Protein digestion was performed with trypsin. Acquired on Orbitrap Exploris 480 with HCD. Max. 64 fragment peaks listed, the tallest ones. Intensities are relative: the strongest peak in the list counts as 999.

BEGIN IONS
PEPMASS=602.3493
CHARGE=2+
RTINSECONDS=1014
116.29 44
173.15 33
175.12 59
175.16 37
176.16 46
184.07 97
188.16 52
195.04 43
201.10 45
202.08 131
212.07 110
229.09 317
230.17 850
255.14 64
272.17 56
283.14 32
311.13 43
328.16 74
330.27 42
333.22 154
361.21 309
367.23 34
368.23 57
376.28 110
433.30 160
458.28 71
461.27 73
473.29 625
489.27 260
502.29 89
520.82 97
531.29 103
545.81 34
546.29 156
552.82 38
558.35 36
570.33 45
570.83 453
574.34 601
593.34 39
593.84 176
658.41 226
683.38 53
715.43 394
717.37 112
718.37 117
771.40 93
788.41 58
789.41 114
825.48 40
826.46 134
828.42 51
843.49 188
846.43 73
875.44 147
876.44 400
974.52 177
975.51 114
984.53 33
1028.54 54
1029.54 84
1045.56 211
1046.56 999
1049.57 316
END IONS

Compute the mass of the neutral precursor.
1202.684 Da = 2 × (m/z − 1.00728).

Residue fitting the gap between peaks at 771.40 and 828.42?
Difference 57.02, in line with glycine (G) (residue mass 57.02).

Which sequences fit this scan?
* (tmt)-MQGPQGK(tmt)	0.95

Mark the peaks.
230.17 -> tag ion, 283.14 -> int. QGP, 333.22 -> a1, 361.21 -> b1, 376.28 -> y1, 433.30 -> y2, 461.27 -> a2, 489.27 -> b2, 546.29 -> b3, 593.34 -> precursor-H2O(2+), 593.84 -> precursor-NH3(2+), 658.41 -> y4, 715.43 -> y5, 771.40 -> b5, 826.46 -> y6-NH3, 828.42 -> b6, 843.49 -> y6

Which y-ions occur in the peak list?
y1, y2, y4, y5 and y6.